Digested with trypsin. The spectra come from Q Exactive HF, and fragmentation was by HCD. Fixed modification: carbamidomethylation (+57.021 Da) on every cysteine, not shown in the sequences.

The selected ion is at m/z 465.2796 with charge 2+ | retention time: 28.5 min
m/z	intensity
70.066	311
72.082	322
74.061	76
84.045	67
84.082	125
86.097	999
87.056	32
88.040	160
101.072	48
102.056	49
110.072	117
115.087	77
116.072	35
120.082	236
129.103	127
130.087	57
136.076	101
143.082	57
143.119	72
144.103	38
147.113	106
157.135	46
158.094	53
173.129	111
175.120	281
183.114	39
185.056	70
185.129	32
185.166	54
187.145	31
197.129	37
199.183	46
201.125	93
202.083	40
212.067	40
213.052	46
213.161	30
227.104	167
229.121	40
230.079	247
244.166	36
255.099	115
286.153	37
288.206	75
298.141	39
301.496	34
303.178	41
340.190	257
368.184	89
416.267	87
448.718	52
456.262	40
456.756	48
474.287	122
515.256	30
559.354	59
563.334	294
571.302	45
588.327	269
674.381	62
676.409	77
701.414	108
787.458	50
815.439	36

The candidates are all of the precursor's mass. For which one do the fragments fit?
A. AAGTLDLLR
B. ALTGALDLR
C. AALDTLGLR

AALDTLGLR, candidate C. Matched b and y ions: 4 for A, 3 for B and 6 for C.

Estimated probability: 0.99
Peaks accounted for: 74.06 [imm(T)], 86.10 [imm(L/I)], 88.04 [imm(D)], 115.09 [a2], 143.08 [b2], 158.09 [y1-NH3], 175.12 [y1], 288.21 [y2], 456.26 [precursor-H2O++], 456.76 [precursor-NH3++], 559.35 [y5], 674.38 [y6], 787.46 [y7]